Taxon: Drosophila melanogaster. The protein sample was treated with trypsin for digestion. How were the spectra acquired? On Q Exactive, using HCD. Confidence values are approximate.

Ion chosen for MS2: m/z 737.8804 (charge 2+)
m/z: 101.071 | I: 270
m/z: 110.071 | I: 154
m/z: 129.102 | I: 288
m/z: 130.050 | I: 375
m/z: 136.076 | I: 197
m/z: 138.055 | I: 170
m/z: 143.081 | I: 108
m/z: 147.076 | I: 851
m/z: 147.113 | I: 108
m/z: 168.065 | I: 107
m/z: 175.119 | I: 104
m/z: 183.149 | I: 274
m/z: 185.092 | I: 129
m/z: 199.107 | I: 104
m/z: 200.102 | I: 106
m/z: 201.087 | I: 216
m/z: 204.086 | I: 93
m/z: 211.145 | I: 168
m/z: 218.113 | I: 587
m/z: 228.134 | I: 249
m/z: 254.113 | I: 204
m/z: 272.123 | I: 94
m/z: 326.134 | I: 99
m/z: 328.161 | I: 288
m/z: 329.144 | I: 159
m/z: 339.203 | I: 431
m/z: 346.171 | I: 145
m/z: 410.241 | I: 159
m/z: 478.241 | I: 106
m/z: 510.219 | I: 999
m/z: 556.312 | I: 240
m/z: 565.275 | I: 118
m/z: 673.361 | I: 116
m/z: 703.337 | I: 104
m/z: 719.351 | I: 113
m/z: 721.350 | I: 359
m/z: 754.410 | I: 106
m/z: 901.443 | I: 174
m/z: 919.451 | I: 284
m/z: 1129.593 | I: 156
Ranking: {"KAEYTQPTPIQAQ": 0.90}
PTMs: none
Molecular formula: C65H103N17O22
Calculated mass: 1473.7464 Da
Source protein: ATP-dependent RNA helicase DDX42 (DmRH27, Q9VTC1)
Measured neutral mass: 1473.746 Da
Order not fixed by the main ion series: K1-Q6, P7-T8, P9-I10
Marked peaks: 101.071 -> Imm-Q | 130.050 -> y1-NH3 | 136.076 -> Imm-Y | 147.076 -> y1 | 183.149 -> internal PI-CO | 199.107 -> internal PT | 200.102 -> y2-H2O | 201.087 -> y2-NH3 | 211.145 -> internal PI | 218.113 -> y2 | 328.161 -> y3-H2O | 329.144 -> y3-NH3 | 339.203 -> internal PIQ | 346.171 -> y3 | 410.241 -> internal PIQA | 556.312 -> y5 | 703.337 -> b6-H2O | 721.350 -> b6 | 754.410 -> y7 | 901.443 -> b8-H2O | 919.451 -> b8 | 1129.593 -> b10